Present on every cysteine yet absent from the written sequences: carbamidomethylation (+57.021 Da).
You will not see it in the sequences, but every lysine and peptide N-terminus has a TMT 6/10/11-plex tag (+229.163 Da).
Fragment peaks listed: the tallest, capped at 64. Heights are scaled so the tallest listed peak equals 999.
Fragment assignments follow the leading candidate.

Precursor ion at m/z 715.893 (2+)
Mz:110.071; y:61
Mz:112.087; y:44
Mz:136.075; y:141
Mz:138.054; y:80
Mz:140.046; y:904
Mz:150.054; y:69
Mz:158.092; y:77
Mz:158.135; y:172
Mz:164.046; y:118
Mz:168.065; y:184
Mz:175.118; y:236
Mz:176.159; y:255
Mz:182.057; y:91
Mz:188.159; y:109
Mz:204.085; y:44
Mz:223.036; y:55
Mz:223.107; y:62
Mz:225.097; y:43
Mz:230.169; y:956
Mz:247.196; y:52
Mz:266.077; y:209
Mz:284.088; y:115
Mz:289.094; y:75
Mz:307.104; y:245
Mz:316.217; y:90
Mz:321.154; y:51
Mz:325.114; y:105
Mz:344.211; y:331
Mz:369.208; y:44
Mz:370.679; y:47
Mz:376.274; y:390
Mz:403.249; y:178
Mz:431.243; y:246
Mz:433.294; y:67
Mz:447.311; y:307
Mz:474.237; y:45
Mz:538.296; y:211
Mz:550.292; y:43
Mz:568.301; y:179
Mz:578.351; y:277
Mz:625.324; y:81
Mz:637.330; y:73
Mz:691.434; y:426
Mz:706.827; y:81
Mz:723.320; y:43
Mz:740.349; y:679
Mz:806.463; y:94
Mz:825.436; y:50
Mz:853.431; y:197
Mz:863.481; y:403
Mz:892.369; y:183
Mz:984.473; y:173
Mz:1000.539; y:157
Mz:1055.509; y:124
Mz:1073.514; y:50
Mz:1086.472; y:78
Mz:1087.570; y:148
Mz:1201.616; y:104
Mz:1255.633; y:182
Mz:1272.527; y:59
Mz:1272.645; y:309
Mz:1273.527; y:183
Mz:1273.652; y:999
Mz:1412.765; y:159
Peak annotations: 376.274 = y1+, 447.311 = y2+, 578.351 = y3+, 691.434 = y4+, 806.463 = y5+, 863.481 = y6+, 1000.539 = y7+, 1087.570 = y8+, 344.211 = b1+, 431.243 = b2+, 568.301 = b3+, 625.324 = b4+, 740.349 = b5+, 370.679 = b5++, 853.431 = b6+, 984.473 = b7+, 1055.509 = b8+, 550.292 = b3-H2O+, 723.320 = b5-NH3+, 316.217 = a1+, 403.249 = a2+, 825.436 = a6+, 110.071 = immonium H, 230.169 = whole tag
Possible sequences: {"NSHGDIMAK": "firm, 99%"}
Elemental formula: C55[13C]8H105N15[15N]2O18S; Matched intensity: 47%; Cleavages seen: 8 of 8; Organism: Nematostella vectensis; Stretches of unproven order: none

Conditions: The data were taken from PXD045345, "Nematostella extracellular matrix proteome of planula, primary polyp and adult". Sample: Nematostella vectensis. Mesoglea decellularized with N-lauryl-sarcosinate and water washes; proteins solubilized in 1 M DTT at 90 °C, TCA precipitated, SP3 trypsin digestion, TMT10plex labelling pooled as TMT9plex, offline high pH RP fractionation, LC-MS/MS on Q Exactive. Experimental condition: material: decellularized mesoglea (extracellular matrix). Proteolysis: trypsin. These spectra were measured on Q Exactive.